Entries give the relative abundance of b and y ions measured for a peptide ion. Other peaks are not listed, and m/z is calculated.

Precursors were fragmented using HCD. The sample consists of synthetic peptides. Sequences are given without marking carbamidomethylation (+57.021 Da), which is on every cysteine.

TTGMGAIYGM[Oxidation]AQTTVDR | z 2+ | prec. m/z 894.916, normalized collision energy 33
- 1157.526:100 y10
- 175.119:91 y1
- 994.462:76 y9
- 1270.610:42 y11
- 260.124:33 b3
- 790.405:29 y7
- 519.223:27 b6
- 1398.668:26 y13
- 591.310:20 y5
- 632.307:15 b7
- 719.368:14 y6
- 937.441:14 y8
- 290.146:13 y2
- 490.262:13 y4

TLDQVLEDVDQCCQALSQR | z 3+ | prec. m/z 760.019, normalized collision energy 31
- 862.420:100 y7
- 390.210:88 y3
- 574.331:61 y5
- 503.294:52 y4
- 557.293:31 b5
- 215.139:29 b2
- 702.389:24 y6
- 458.225:24 b4
- 303.178:22 y2
- 175.119:19 y1
- 670.377:15 b6
- 330.166:14 b3
- 1022.451:11 y8
- 1265.536:11 y10
- 511.729:11 y8++
- 1013.515:7 b9
- 431.714:4 y7++
- 799.420:3 b7
- 1150.509:3 y9
- 1416.631:3 b12
- 914.447:2 b8
- 1256.600:2 b11
- 575.758:2 y9++
- 804.841:2 y13++
- 1128.542:1 b10
- 1032.460:1 y17++

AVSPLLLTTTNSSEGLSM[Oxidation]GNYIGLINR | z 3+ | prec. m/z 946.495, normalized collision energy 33
- 572.352:100 y5
- 1019.563:63 y9
- 685.436:44 y6
- 402.246:37 y3
- 1253.631:35 y11
- 289.162:35 y2
- 848.499:28 y7
- 1166.599:22 y10
- 581.366:19 b6
- 175.119:18 y1
- 171.113:17 b2
- 962.542:15 y8
- 694.450:14 b7
- 1423.736:14 y13
- 515.330:12 y4
- 258.145:10 b3
- 468.282:9 b5
- 1366.715:5 y12
- 1639.811:4 y15
- 1471.764:4 b15
- 795.497:4 b8
- 355.198:4 b4
- 1552.779:3 y14
- 1198.668:3 b12
- 1414.742:2 b14

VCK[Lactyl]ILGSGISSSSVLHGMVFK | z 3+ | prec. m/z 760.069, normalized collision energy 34
- 674.842:100 b13++
- 1278.651:34 y12
- 197.128:26 y3++
- 147.113:26 y1
- 1191.619:21 y11
- 718.370:19 y6
- 831.455:16 y7
- 1104.587:15 y10
- 581.312:14 y5
- 1017.555:13 y9
- 1066.548:12 b20++
- 294.181:12 y2
- 1592.810:10 y16
- 639.829:8 y12++
- 416.231:6 y7++
- 1090.066:6 y20++
- 524.290:5 y4
- 768.398:5 y15++

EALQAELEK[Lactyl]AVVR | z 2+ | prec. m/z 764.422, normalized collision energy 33
- 1086.615:100 y9
- 1015.578:61 y8
- 886.536:42 y7
- 773.452:37 y6
- 1214.674:34 y10
- 201.087:34 b2
- 644.409:27 y5
- 175.119:18 y1
- 444.293:17 y4
- 274.187:10 y2
- 314.171:10 b3
- 373.256:9 y3
- 442.230:5 b4
- 513.267:5 b5
- 1327.758:4 y11
- 642.309:3 b6

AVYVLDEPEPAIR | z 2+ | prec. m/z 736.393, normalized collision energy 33
- 1039.542:100 y9
- 682.388:95 y6
- 926.458:79 y8
- 334.176:71 b3
- 811.431:55 y7
- 456.293:39 y4
- 1138.610:29 y10
- 171.113:26 b2
- 175.119:25 y1
- 433.245:17 b4
- 1301.674:14 y11
- 288.203:4 y2
- 585.336:2 y5

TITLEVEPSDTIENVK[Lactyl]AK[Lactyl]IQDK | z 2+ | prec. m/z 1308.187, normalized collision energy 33
- 1829.949:100 y15
- 215.139:76 b2
- 974.552:62 y7
- 774.436:60 y6
- 703.398:49 y5
- 316.187:48 b3
- 503.282:37 y4
- 1316.706:34 y10
- 558.313:34 b5
- 1187.663:31 y9
- 390.198:27 y3
- 1958.992:18 y16
- 1530.837:17 y12
- 1073.620:14 y8
- 262.140:14 y2
- 657.382:13 b6
- 429.271:13 b4
- 915.478:12 y15++
- 1429.790:11 y11
- 1645.864:9 y13
- 147.113:7 y1
- 786.424:7 b7
- 1732.896:7 y14
- 1299.668:6 b12

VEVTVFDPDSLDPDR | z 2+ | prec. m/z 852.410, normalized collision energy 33
- 914.421:100 y8
- 387.199:76 y3
- 229.118:59 b2
- 1176.517:48 y10
- 1029.448:21 y9
- 702.342:20 y6
- 1376.633:17 y12
- 175.119:17 y1
- 429.234:16 b4
- 1275.585:15 y11
- 328.187:14 b3
- 502.226:4 y4
- 1475.701:4 y13
- 1089.510:4 b10
- 817.369:3 y7
- 528.303:2 b5
- 457.714:2 y8++
- 790.398:2 b7
- 615.310:1 y5
- 290.146:1 y2

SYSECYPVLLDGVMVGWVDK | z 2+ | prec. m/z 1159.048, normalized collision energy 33
- 604.309:100 y5
- 1527.824:97 y14
- 834.418:63 y7
- 990.508:61 y9
- 1218.619:51 y11
- 1105.535:51 y10
- 703.377:47 y6
- 251.103:45 b2
- 262.140:38 y2
- 1331.703:36 y12
- 361.208:34 y3
- 547.287:26 y4
- 338.135:25 b3
- 147.113:14 y1
- 1690.887:13 y15
- 467.177:13 b4
- 1430.771:11 y13
- 627.208:11 b5
- 933.486:9 y8
- 790.271:5 b6
- 666.355:4 y12++

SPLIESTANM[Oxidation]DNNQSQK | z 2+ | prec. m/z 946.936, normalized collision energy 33
- 298.176:100 b3
- 185.092:39 b2
- 1482.613:27 y13
- 1289.568:26 b12
- 1353.570:25 y12
- 411.260:24 b4
- 540.303:23 b5
- 1165.490:19 y10
- 362.203:18 y3
- 718.348:17 y6
- 833.375:15 y7
- 1094.453:14 y9
- 1266.538:14 y11
- 604.305:11 y5
- 1531.669:11 b14
- 147.113:11 y1
- 490.262:8 y4
- 1595.697:7 y14
- 275.171:4 y2
- 980.410:4 y8

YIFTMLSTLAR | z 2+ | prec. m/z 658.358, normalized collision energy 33
- 1039.560:100 y9
- 892.492:43 y8
- 791.444:33 y7
- 660.404:32 y6
- 277.155:27 b2
- 547.320:27 y5
- 175.119:16 y1
- 769.395:9 b6
- 460.288:6 y4
- 246.156:4 y2
- 424.223:4 b3
- 1152.645:3 y10
- 359.240:2 y3
- 525.271:2 b4

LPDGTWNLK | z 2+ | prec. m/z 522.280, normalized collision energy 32
- 465.738:100 y8++
- 833.415:38 y7
- 718.388:24 y6
- 930.468:18 y8
- 147.113:15 y1
- 211.144:8 b2
- 260.197:6 y2
- 374.240:6 y3
- 784.362:6 b7
- 484.240:6 b5
- 326.171:5 b3
- 560.319:4 y4
- 331.187:3 y5++
- 661.367:3 y5
- 359.698:1 y6++
- 383.193:1 b4